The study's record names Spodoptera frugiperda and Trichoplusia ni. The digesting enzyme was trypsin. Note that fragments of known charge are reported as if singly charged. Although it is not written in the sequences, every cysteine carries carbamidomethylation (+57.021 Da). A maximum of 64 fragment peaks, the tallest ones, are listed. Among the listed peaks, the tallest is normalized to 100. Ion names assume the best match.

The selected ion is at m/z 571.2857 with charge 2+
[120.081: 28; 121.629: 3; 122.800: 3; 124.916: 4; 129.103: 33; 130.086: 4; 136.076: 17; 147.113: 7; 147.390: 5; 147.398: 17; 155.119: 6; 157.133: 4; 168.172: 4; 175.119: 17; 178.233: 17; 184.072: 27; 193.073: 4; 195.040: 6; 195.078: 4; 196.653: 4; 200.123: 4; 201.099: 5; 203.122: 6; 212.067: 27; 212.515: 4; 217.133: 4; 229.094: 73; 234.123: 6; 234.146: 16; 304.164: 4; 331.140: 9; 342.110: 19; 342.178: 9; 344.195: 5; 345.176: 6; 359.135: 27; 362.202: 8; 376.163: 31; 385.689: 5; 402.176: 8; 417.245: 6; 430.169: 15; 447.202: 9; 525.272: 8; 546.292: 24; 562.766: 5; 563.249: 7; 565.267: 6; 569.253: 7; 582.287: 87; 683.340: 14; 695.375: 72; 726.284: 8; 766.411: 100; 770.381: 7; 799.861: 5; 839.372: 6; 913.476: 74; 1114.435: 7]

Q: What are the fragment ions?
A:
120.08,imm(F)
129.10,y1-H2O
130.09,y1-NH3
136.08,imm(Y)
147.11,y1
201.10,a2
212.07,b2-NH3
229.09,b2
234.15,y2
344.20,y3-H2O
345.18,y3-NH3
359.14,b3-NH3
362.20,y3
376.16,b3
430.17,b4-NH3
447.20,b4
525.27,y4
562.77,parent-NH3++
565.27,y5-NH3
582.29,y5
695.38,y6
766.41,y7
913.48,y8

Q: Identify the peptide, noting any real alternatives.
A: NNFALGYQSK (99%)

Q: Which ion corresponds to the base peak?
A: m/z: 766.411 | Ion: y7 | Description: the last 7 residues (ALGYQSK), charge 1+

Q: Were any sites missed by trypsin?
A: No missed sites.